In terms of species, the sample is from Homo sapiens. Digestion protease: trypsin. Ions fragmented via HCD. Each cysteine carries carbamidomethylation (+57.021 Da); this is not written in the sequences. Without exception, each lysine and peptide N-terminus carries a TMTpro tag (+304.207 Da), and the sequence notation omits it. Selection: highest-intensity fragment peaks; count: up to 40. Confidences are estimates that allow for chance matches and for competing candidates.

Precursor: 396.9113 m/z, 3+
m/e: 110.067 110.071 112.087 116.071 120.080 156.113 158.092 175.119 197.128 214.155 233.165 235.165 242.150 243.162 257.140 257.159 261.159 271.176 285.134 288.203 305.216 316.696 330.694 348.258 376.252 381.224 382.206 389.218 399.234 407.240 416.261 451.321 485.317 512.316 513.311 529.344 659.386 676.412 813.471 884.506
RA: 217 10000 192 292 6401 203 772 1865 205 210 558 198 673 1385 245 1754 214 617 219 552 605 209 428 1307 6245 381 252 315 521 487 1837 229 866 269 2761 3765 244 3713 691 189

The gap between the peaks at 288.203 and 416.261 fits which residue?
Taking the difference yields 128.058, in agreement with glutamine (Q), residue mass 128.059.

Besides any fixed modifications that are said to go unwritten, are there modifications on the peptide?
None.

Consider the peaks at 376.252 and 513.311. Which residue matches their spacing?
The spacing comes out at 137.059. That corresponds to histidine (H), residue mass 137.059.

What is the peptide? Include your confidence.
AHFLQLR (confidence 99%)

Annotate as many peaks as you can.
H immonium (110.071) | R-NH3 immonium (112.087) | F immonium (120.080) | y1-NH3 (158.092) | y1 (175.119) | internal LQ-CO (214.155) | internal FL-CO (233.165) | internal LQ (242.150) | internal HF-CO (257.140) | b2(2+) (257.159) | internal FL (261.159) | y2-NH3 (271.176) | internal HF (285.134) | y2 (288.203) | tag ion (305.216) | b3(2+) (330.694) | a1 (348.258) | b1 (376.252) | internal FLQ (389.218) | y3-NH3 (399.234) | y6(2+) (407.240) | y3 (416.261) | a2 (485.317) | y4-NH3 (512.316) | b2 (513.311) | y4 (529.344) | y5-NH3 (659.386) | y5 (676.412) | y6 (813.471)

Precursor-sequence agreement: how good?
The m/z calculates to 396.9106, so the error is +1.8 ppm.